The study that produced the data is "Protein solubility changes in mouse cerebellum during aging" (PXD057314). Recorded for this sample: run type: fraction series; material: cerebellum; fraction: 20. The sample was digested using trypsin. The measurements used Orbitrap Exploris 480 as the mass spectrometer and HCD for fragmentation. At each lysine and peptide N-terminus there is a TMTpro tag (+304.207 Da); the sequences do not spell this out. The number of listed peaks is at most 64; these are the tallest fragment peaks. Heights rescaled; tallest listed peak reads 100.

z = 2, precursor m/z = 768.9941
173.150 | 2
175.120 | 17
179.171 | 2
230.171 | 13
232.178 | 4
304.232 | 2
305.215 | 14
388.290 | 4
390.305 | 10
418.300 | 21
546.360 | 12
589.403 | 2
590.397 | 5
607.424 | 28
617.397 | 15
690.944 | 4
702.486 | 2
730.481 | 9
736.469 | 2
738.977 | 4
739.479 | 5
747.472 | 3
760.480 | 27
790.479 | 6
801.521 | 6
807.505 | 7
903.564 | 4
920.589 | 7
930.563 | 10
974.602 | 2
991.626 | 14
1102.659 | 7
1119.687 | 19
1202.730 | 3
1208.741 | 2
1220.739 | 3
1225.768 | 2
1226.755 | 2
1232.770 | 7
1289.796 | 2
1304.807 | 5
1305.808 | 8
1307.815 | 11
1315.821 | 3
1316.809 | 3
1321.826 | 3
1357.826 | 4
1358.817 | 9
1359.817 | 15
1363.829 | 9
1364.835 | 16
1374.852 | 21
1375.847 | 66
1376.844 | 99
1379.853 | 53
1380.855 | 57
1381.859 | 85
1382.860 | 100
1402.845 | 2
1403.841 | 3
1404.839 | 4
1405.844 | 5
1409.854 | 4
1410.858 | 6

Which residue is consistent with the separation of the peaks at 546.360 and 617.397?
Difference 71.037, in line with alanine (A) (residue mass 71.037).

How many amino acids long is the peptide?
The peptide has 8 residues.

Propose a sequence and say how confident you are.
LQAIAEKR (0.90); LQALAEKR (0.10)

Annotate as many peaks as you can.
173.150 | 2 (?)
175.120 | 17 (y1)
179.171 | 2 (?)
230.171 | 13 (?)
232.178 | 4 (?)
304.232 | 2 (?)
305.215 | 14 (tag ion)
388.290 | 4 (?)
390.305 | 10 (a1)
418.300 | 21 (b1)
546.360 | 12 (b2)
589.403 | 2 (a3)
590.397 | 5 (y2-NH3)
607.424 | 28 (y2)
617.397 | 15 (b3)
690.944 | 4 (?)
702.486 | 2 (a4)
730.481 | 9 (b4)
736.469 | 2 (y3)
738.977 | 4 (?)
739.479 | 5 (?)
747.472 | 3 (?)
760.480 | 27 (precursor-NH3++)
790.479 | 6 (y4-NH3)
801.521 | 6 (b5)
807.505 | 7 (y4)
903.564 | 4 (y5-NH3)
920.589 | 7 (y5)
930.563 | 10 (b6)
974.602 | 2 (y6-NH3)
991.626 | 14 (y6)
1102.659 | 7 (y7-NH3)
1119.687 | 19 (y7)
1202.730 | 3 (?)
1208.741 | 2 (?)
1220.739 | 3 (?)
1225.768 | 2 (?)
1226.755 | 2 (?)
1232.770 | 7 (?)
1289.796 | 2 (?)
1304.807 | 5 (?)
1305.808 | 8 (?)
1307.815 | 11 (?)
1315.821 | 3 (?)
1316.809 | 3 (?)
1321.826 | 3 (?)
1357.826 | 4 (?)
1358.817 | 9 (?)
1359.817 | 15 (?)
1363.829 | 9 (?)
1364.835 | 16 (?)
1374.852 | 21 (?)
1375.847 | 66 (?)
1376.844 | 99 (?)
1379.853 | 53 (?)
1380.855 | 57 (?)
1381.859 | 85 (?)
1382.860 | 100 (?)
1402.845 | 2 (?)
1403.841 | 3 (?)
1404.839 | 4 (?)
1405.844 | 5 (?)
1409.854 | 4 (?)
1410.858 | 6 (?)

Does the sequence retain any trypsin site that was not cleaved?
1 in total, after K7.